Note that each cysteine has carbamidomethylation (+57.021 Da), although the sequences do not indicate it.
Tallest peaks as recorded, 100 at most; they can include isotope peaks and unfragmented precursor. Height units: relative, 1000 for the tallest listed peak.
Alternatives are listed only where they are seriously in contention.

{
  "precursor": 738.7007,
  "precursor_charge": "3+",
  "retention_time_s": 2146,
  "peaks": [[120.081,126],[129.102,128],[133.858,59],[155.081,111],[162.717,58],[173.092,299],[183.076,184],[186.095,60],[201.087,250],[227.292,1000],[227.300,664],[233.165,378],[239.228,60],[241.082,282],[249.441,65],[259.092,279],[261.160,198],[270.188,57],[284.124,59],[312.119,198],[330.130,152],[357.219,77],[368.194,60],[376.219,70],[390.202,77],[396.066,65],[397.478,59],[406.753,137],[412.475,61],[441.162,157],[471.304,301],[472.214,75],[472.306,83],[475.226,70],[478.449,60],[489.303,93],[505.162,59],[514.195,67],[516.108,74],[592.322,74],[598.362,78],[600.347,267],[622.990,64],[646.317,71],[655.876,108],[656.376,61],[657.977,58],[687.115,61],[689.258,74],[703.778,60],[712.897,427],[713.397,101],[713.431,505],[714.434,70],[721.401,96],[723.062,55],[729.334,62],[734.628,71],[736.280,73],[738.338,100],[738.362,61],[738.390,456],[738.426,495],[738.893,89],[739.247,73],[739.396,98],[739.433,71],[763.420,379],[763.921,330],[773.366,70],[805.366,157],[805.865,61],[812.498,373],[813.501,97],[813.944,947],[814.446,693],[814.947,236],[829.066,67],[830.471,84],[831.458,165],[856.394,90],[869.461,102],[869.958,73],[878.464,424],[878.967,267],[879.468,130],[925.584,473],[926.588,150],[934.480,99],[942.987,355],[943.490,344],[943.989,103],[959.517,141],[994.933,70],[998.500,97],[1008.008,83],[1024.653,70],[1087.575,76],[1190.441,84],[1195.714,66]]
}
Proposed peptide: EAEEETTNDNGVLVLEPARK (99%)
Modified residues: none
Chemical formula: C92H152N26O37
Precursor error: -0.4 ppm
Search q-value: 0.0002
Taxon: Homo sapiens
Observed mass: 2213.080 Da
Residues the ladder does not order: E1-A2, N10-G11, P17-K20
Assignments: y4 = 471.304; y5 +E = 600.347; y6 +L = 713.431; y6 2+ = 357.219; y7 +V = 812.498; y7 2+ = 406.753; y8 +L = 925.584; y9 +V = 1024.653; y11 +NG = 1195.714; y11 2+ = 598.362; y12 2+ +D = 655.876; y13 2+ +N = 712.897; y14 2+ +T = 763.420; y15 2+ +T = 813.944; y16 2+ +E = 878.464; y17 2+ +E = 942.987; b2 +EA = 201.087; b3 +E = 330.130; b6 +EET = 689.258; b11 = 1190.441; y1-H2O = 129.102; y16-H2O 2+ = 869.461; y17-NH3 2+ = 934.480; y18-H2O 2+ = 998.500; b2-H2O = 183.076; b3-H2O = 312.119; b4-H2O = 441.162; a2 = 173.092; internal EE-H2O = 241.082; internal EE = 259.092; y4 isotope = 472.306; y12 2+ isotope = 656.376; y13 2+ isotope = 713.397; y6 isotope = 714.434; y14 2+ isotope = 763.921; y7 isotope = 813.501; y15 2+ isotope = 814.446; y15 2+ 2nd isotope = 814.947; y16-H2O 2+ isotope = 869.958; y16 2+ isotope = 878.967; y16 2+ 2nd isotope = 879.468; y8 isotope = 926.588; y17 2+ isotope = 943.490; y17 2+ 2nd isotope = 943.989

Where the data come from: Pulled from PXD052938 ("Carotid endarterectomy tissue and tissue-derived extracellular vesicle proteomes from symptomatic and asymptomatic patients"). Species of origin: Homo sapiens. The protease used was trypsin. Which instrument and fragmentation? Orbitrap Exploris 480 and HCD.